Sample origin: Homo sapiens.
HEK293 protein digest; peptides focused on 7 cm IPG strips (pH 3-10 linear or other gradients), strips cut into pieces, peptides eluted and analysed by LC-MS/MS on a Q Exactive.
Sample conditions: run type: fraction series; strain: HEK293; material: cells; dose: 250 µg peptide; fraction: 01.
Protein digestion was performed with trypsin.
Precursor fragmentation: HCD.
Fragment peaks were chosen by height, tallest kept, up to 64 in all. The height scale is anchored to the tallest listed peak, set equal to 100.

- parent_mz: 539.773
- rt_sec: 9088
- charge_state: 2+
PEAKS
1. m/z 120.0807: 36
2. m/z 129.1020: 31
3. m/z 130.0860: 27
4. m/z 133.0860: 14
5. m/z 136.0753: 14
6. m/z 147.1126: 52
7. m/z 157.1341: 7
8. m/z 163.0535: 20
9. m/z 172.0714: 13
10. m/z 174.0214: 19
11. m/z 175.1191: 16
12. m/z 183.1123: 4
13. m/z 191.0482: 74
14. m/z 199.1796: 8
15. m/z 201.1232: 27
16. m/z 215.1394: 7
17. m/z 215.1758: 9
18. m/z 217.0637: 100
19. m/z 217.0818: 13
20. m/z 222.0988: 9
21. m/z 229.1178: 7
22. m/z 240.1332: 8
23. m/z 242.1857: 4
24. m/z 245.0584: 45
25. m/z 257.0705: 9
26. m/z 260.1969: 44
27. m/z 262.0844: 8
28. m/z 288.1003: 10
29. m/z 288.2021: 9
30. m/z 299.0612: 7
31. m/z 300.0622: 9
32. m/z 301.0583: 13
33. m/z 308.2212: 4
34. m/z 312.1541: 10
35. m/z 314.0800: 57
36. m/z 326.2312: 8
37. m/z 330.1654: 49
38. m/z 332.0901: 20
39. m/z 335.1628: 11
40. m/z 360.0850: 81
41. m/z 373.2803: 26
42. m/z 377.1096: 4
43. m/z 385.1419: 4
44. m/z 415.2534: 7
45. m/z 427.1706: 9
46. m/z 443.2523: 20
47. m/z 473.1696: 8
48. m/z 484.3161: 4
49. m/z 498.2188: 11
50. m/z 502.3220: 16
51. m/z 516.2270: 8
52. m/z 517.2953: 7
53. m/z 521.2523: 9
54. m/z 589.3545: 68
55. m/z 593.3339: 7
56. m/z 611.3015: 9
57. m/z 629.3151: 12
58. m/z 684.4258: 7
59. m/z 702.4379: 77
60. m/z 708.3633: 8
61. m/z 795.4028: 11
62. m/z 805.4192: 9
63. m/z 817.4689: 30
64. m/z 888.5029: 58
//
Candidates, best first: {"(+43.01)-M(+15.99)ADLSELLK": 0.99}
Modified residues: carbamylation on the N-terminus and oxidation on M1
Elemental formula: C45H79N11O17S
Theoretical neutral mass: 1077.5376 Da
Intensity explained: 47%
Cleavages seen: 8 of 8
Protein: Heme oxygenase 2 (HMOX2, P30519)
Residues: 30-38
Species: Homo sapiens
Precursor neutral mass: 1077.531 Da
Stretches of unproven order: none
Ion assignments:
702.44	y6
191.05	b1
589.35	y5
888.50	y8
147.11	y1
330.17	LSE internal
260.20	y2
129.10	y1-H2O
817.47	y7
130.09	y1-NH3
373.28	y3
163.05	a1
443.25	LSEL internal
502.32	y4
312.15	LSE-H2O internal
262.08	b2
684.43	y6-H2O
242.19	y2-H2O
377.11	b3
484.32	y4-H2O